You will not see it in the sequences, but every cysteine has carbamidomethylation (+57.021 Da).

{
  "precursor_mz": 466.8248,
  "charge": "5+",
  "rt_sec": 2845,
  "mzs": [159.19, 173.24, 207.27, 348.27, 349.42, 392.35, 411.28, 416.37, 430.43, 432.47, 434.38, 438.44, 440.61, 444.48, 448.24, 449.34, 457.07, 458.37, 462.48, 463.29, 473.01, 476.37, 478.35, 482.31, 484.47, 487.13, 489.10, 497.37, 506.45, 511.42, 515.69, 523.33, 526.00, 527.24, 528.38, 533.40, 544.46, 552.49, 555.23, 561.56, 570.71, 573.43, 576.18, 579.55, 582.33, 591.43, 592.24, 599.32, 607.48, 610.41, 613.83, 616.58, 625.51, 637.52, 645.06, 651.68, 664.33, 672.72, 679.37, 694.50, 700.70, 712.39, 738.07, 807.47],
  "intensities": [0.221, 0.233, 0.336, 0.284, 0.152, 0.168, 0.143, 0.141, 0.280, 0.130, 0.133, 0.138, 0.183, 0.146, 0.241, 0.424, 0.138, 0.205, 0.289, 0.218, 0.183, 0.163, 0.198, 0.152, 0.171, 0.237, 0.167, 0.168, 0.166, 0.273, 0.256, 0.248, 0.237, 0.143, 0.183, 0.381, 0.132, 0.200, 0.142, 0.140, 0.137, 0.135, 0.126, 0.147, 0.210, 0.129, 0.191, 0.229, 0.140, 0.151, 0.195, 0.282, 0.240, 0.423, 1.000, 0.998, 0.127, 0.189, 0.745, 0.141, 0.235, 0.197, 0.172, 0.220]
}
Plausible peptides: {"GSSFSRFSWGGETHKPAYGSGK": 0.99}
Mods: none
Calculated mass: 2329.0876 Da
Matched intensity: 31%
Cleavages seen: 9 of 21
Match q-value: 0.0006
From protein: Myelin basic protein (MBP, A0ABM5GB13)
Position in protein: 301-322
Organism: Pogona vitticeps
Stretches of unproven order: G1-F4, S5-S8, G11-H14, G19-K22
Ion assignments:
348.27	y4
511.42	y5
582.33	y6
679.37	y7
807.47	y8
616.58	y12^2+
645.06	y13^2+
738.07	y14^2+
651.68	y18^3+
448.24	b5-H2O
159.19	immonium W

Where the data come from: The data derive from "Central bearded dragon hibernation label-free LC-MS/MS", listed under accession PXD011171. Organism of origin: Pogona vitticeps. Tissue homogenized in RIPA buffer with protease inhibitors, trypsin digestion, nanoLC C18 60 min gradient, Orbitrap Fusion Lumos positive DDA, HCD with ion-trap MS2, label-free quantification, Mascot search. The sample was digested using trypsin. The data come from Orbitrap Fusion Lumos. The fragment scans are low resolution (about ±0.5 m/z).